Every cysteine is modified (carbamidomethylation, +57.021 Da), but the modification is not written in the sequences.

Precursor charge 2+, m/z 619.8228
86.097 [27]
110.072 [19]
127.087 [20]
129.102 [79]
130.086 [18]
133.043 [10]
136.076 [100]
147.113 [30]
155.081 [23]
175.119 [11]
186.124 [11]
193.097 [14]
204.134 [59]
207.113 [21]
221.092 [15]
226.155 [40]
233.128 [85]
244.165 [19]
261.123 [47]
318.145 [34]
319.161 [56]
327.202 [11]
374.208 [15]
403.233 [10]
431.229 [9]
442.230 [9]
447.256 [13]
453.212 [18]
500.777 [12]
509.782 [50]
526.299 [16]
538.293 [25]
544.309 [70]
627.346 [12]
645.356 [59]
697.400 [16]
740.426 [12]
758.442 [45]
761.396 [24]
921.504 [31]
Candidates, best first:
1. YGPYLTPKDGK	99%
Mass error: -2.6 ppm
Intensity explained: 88%
Bonds covered: 10 of 10
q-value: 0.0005
Source protein: Prepilin-type N-terminal cleavage/methylation domain-containing protein (Cthe_1104, A3DEF7)
Position in protein: 119-129
Residues the ladder does not order: none
Marked peaks:
mz,ion
147.113,y1
204.134,y2
319.161,y3
447.256,y4
544.309,y5
645.356,y6
758.442,y7
921.504,y8
509.782,y9++
538.293,y10++
221.092,b2
318.145,b3
129.102,y1-H2O
130.086,y1-NH3
186.124,y2-H2O
526.299,y5-H2O
627.346,y6-H2O
740.426,y7-H2O
500.777,y9-H2O++
193.097,a2
127.087,internal GP-CO
155.081,internal GP
226.155,internal PK
233.128,internal PY-CO
261.123,internal PY
327.202,internal TPK
374.208,internal PYL
431.229,internal GPYL
442.230,internal TPKD
86.097,imm. L/I
136.076,imm. Y

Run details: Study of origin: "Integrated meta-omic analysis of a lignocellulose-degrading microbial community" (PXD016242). Sample details: organism: SEM1b microbial consortium (Ruminiclostridium thermocellum, Coprothermobacter proteolyticus, Methanothermobacter thermautotrophicus and others); material: cells from culture; medium: spruce cellulose medium; time: 13 h. Digestion was done with trypsin. Measured on Q Exactive (HCD).